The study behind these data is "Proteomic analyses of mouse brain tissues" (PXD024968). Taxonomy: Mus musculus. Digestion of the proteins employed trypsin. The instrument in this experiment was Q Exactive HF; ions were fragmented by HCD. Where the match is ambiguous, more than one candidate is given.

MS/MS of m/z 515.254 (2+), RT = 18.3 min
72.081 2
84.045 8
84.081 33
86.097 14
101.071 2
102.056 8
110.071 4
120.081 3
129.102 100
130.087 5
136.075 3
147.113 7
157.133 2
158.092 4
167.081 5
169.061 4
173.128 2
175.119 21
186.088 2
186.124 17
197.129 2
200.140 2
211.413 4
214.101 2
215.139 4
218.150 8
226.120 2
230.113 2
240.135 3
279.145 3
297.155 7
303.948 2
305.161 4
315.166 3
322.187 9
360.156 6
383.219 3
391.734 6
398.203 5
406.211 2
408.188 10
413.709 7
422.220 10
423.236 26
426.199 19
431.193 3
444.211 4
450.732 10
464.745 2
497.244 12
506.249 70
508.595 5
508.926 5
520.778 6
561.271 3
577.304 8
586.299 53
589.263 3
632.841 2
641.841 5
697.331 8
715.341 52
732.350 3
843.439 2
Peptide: EGKEYTFR - 0.99
Molecular formula: C46H68N12O15; Theoretical neutral mass: 1028.4927 Da; Bond coverage: 7 of 7; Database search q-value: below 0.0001; From protein: Titin (Ttn, A2ASS6); Protein positions: 21736-21743; Precursor neutral mass: 1028.493 Da
Assigned peaks:
- 84.045: imm. E-H2O
- 84.081: imm. K-NH3
- 102.056: a1+
- 120.081: imm. F
- 136.075: imm. Y
- 158.092: y1-NH3+
- 169.061: b2-H2O+
- 175.119: y1+
- 186.124: int GK
- 297.155: b3-H2O+
- 305.161: y2-NH3+
- 315.166: b3+
- 322.187: y2+
- 406.211: y3-NH3+
- 413.709: y6-NH3++
- 422.220: y6++
- 423.236: y3+
- 426.199: b4-H2O+
- 444.211: b4+
- 450.732: y7++
- 506.249: parent-H2O++
- 586.299: y4+
- 589.263: b5-H2O+
- 697.331: y5-H2O+
- 715.341: y5+
- 843.439: y6+